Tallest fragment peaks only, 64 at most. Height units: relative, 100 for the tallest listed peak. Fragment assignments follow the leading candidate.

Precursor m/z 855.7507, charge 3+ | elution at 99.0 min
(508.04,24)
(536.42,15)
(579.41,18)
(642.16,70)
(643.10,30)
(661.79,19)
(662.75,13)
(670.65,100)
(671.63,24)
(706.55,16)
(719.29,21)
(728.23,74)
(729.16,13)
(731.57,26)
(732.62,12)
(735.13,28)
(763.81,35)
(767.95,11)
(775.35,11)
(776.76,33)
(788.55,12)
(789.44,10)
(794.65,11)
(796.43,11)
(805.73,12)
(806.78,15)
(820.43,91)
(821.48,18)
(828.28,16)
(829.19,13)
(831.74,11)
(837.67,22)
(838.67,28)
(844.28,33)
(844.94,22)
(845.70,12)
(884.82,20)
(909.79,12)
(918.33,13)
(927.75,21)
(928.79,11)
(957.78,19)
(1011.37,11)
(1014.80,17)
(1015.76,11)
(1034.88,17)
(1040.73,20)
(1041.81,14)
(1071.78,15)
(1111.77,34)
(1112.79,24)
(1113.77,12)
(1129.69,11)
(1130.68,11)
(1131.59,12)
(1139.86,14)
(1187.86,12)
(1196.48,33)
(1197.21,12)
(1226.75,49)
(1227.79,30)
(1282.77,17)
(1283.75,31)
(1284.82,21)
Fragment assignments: 731.57 (y5) | 788.55 (y6) | 508.04 (y8^2+) | 1071.78 (y9) | 536.42 (y9^2+) | 670.65 (y12^2+) | 728.23 (y13^2+) | 763.81 (y14^2+) | 1040.73 (b9) | 1111.77 (b10) | 1226.75 (b11) | 776.76 (b15^2+) | 918.33 (b18^2+) | 1011.37 (b19^2+) | 1139.86 (b21^2+) | 1196.48 (b22^2+) | 1130.68 (b21-H2O^2+) | 732.62 (y5 iso1) | 1041.81 (b9 iso1) | 1112.79 (b10 iso1) | 1227.79 (b11 iso1)
Call: KIDAAQNWLADPNGGPEGE(+57.02)EQIR, 35%; KIDAAQNWLADPNGGPEGEE(+57.02)QIR, 20%; KIDAAQNWLADPNGGPE(+57.02)GEEQIR, 15%; something unlisted, 30%

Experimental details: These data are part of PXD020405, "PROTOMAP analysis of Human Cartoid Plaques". Source species: Homo sapiens. Sample details: material: carotid atherosclerotic plaque tissue; clinical group: carotid atherosclerosis; method: SDS-PAGE in-gel tryptic digest, label-free LC-MS/MS; fraction: gel band 4. Protein digestion was performed with trypsin. How were the ions fragmented? By CID. Fragment tolerance: 0.5 m/z.